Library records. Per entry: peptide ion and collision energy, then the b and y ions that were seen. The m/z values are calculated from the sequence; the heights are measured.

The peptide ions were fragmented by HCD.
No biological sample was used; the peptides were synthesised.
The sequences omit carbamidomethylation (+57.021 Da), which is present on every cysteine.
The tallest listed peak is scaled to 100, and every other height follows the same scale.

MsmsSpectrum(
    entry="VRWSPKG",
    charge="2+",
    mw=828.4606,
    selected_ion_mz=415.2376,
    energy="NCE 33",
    msms=[(204.134, 5, "y2"), (256.177, 8, "b2"), (265.148, 4, "b4(2+)"), (301.187, 6, "y3"), (313.674, 2, "b5(2+)"), (377.722, 2, "b6(2+)"), (442.256, 4, "b3"), (529.288, 100, "b4"), (574.298, 1, "y5"), (626.341, 1, "b5")]
)

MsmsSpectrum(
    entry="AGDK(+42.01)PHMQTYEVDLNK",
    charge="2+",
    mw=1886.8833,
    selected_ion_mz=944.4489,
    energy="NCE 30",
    msms=[(147.113, 34, "y1"), (244.093, 8, "b3"), (261.156, 100, "y2"), (374.240, 45, "y3"), (414.198, 41, "b4"), (489.267, 55, "y4"), (588.335, 15, "y5"), (648.310, 38, "b6"), (650.785, 12, "b11(2+)"), (717.378, 8, "y6"), (737.853, 36, "y12(2+)"), (757.833, 14, "b13(2+)"), (779.350, 28, "b7"), (880.420, 11, "y14(2+)"), (907.409, 28, "b8"), (981.489, 10, "y8"), (1008.457, 12, "b9"), (1109.547, 28, "y9"), (1171.520, 10, "b10"), (1240.588, 29, "y10"), (1300.563, 31, "b11"), (1377.647, 9, "y11"), (1399.631, 13, "b12"), (1474.699, 39, "y12"), (1514.658, 38, "b13")]
)

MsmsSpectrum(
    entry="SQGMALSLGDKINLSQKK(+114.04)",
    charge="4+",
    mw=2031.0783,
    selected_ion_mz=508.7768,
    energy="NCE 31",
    msms=[(216.098, 46, "b2"), (261.156, 24, "y1"), (273.119, 17, "b3"), (389.251, 23, "y2"), (404.160, 5, "b4"), (453.265, 5, "y11(3+)"), (475.197, 24, "b5"), (517.309, 13, "y3"), (536.827, 12, "y8(2+)"), (588.281, 8, "b6"), (594.341, 56, "y9(2+)"), (604.341, 37, "y4"), (606.336, 4, "y16(3+)"), (622.852, 100, "y10(2+)"), (675.313, 7, "b7"), (679.394, 41, "y11(2+)"), (717.425, 10, "y5"), (722.910, 100, "y12(2+)"), (779.452, 23, "y13(2+)"), (814.970, 24, "y14(2+)"), (831.468, 28, "y6"), (944.552, 13, "y7"), (1244.696, 4, "y10")]
)

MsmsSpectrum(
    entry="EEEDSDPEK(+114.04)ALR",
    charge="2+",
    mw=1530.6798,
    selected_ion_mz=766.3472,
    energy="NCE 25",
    msms=[(175.119, 14, "y1"), (259.092, 13, "b2"), (288.203, 7, "y2"), (359.240, 22, "y3"), (388.135, 6, "b3"), (414.240, 18, "y6(2+)"), (503.162, 4, "b4"), (515.270, 5, "y8(2+)"), (572.783, 7, "y9(2+)"), (590.194, 3, "b5"), (601.378, 10, "y4"), (637.305, 21, "y10(2+)"), (701.826, 5, "y11(2+)"), (705.221, 17, "b6"), (730.421, 3, "y5"), (827.473, 100, "y6"), (931.316, 2, "b8"), (942.500, 29, "y7"), (1029.532, 24, "y8"), (1144.559, 25, "y9"), (1173.454, 4, "b9"), (1244.491, 2, "b10"), (1273.602, 18, "y10"), (1357.575, 5, "b11")]
)

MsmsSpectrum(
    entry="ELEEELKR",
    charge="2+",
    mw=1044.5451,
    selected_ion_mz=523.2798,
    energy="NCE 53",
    msms=[(175.119, 100, "y1"), (243.134, 9, "b2"), (303.214, 17, "y2"), (372.177, 2, "b3"), (416.298, 17, "y3"), (545.341, 10, "y4"), (674.383, 7, "y5"), (803.426, 5, "y6")]
)